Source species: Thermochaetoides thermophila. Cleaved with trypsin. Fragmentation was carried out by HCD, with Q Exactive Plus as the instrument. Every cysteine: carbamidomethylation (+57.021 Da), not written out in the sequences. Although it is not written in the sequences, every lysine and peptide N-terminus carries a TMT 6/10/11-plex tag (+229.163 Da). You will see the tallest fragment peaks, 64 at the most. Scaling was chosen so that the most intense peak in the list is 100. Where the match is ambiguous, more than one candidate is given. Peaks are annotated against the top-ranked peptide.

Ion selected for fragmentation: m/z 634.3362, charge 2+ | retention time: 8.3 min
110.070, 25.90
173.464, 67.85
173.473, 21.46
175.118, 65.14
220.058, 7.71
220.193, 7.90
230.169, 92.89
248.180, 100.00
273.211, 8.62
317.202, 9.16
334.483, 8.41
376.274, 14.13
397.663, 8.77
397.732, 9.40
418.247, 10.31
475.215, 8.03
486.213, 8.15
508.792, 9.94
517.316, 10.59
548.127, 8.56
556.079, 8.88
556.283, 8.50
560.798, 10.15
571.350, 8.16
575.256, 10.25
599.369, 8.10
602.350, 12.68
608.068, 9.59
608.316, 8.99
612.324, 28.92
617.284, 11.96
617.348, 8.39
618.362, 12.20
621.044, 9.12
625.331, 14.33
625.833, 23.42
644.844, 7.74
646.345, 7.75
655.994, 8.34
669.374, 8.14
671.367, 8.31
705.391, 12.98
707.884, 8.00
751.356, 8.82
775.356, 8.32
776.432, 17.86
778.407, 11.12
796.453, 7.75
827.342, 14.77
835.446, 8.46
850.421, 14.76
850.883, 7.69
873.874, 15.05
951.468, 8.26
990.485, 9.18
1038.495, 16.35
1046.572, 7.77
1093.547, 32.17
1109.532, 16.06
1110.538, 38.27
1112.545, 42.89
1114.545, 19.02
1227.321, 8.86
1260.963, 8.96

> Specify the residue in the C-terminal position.
Arginine, i.e. R.

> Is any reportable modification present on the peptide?
Modifications to report: none.

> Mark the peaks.
230.169 is cleaved tag, 175.118 is y1, 1093.547 is b9, 776.432 is b6, 850.421 is y8, 625.331 is precursor-H2O 2+, 705.391 is b5, 618.362 is b4, 517.316 is b3, 418.247 is b2, 317.202 is b1, 751.356 is y7, 951.468 is y9, 475.215 is y4-NH3

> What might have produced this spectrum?
  STVTSATTDR | very strong

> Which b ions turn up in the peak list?
b1, b2, b3, b4, b5, b6 and b9.

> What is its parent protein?
Uncharacterized protein (CTHT_0029570, G0S8E2, Chaetomium thermophilum), residues 109 to 118.

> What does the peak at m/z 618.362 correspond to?
The ion observed at m/z 618.362 is b4. It represents the first 4 residues (STVT), charge 1+.